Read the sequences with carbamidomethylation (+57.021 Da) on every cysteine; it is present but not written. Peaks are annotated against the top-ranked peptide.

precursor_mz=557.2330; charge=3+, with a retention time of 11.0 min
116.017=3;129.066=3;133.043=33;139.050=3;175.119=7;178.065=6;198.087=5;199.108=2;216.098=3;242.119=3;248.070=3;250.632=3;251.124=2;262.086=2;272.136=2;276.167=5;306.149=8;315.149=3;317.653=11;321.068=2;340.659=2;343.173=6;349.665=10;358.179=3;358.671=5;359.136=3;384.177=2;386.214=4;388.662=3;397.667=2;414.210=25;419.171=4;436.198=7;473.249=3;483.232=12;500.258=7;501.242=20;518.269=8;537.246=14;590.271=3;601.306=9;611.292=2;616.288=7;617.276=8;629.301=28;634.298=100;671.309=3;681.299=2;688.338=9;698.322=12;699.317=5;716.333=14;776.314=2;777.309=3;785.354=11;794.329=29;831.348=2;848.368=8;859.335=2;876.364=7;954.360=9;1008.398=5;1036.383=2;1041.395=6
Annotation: 175.12 (y1 +R); 276.17 (y2 +T); 436.20 (y3 +C); 537.25 (y4 +T); 634.30 (y5 +P); 317.65 (y5(2+)); 794.33 (y6 +C); 397.67 (y6(2+)); 954.36 (y7 +C); 1041.40 (y8 +S); 272.14 (b2 +RD); 343.17 (b3 +A); 414.21 (b4 +A); 501.24 (b5 +S); 251.12 (b5(2+)); 629.30 (b6 +Q); 716.33 (b7 +S); 358.67 (b7(2+)); 876.36 (b8 +C); 419.17 (y3-NH3); 616.29 (y5-H2O); 617.28 (y5-NH3); 776.31 (y6-H2O); 777.31 (y6-NH3); 388.66 (y6-H2O(2+)); 483.23 (b5-H2O); 242.12 (b5-H2O(2+)); 611.29 (b6-H2O); 306.15 (b6-H2O(2+)); 698.32 (b7-H2O); 349.67 (b7-H2O(2+)); 859.34 (b8-NH3); 386.21 (a4); 473.25 (a5); 601.31 (a6); 688.34 (a7); 848.37 (a8); 198.09 (int. SQ-H2O); 199.11 (int. PT); 216.10 (int. SQ); 248.07 (int. SC); 262.09 (int. TC); 321.07 (int. CC); 359.14 (int. CPT); 133.04 (Imm-C(cam))
Best match: RDAASQSCCPTCTR (firm, 99%)
Elemental formula: C61H104N24O25S3
Calculated monoisotopic mass: 1668.6767 Da
Precursor mass error: +0.3 ppm
Matched intensity: 86%
Bonds covered: 12 of 13

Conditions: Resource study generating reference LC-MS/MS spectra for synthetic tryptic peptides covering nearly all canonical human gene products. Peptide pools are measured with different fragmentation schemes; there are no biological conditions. Sample details: run type: standard. The spectra were recorded with HCD fragmentation. Source: synthetic peptides.